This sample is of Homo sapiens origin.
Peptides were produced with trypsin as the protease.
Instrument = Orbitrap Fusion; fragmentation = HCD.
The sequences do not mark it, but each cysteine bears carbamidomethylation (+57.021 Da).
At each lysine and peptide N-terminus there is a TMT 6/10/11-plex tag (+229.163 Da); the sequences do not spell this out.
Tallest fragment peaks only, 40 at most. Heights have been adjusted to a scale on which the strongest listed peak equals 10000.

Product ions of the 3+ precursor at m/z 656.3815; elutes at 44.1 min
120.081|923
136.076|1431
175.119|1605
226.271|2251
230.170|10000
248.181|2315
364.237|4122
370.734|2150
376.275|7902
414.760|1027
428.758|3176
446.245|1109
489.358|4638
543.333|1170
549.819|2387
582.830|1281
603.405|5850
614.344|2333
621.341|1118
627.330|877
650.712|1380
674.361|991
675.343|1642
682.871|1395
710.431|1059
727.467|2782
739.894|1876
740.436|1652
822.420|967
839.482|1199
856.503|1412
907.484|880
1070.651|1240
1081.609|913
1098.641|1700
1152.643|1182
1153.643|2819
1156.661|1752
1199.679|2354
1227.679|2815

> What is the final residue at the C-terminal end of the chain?
K (lysine).

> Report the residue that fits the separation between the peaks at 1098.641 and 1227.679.
Spacing 129.038 -> glutamate (E), residue mass 129.043.

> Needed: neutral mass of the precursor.
Multiplying (m/z − 1.00728) by 3 gives a neutral mass of 1966.123 Da.

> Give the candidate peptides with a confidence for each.
RILDEIEEHNIK
Posterior probability: 99%

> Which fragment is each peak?
230.170 = whole tag | 364.237 = b4^2 | 370.734 = y4^2 | 376.275 = y1 | 428.758 = b5^2 | 489.358 = y2 | 549.819 = b7^2 | 603.405 = y3 | 614.344 = b8^2 | 650.712 = parent-NH3^3 | 674.361 = b9-NH3^2 | 682.871 = b9^2 | 727.467 = b4 | 739.894 = b10^2 | 839.482 = b5-NH3 | 856.503 = b5 | 1081.609 = b7-NH3 | 1098.641 = b7 | 1199.679 = a8 | 1227.679 = b8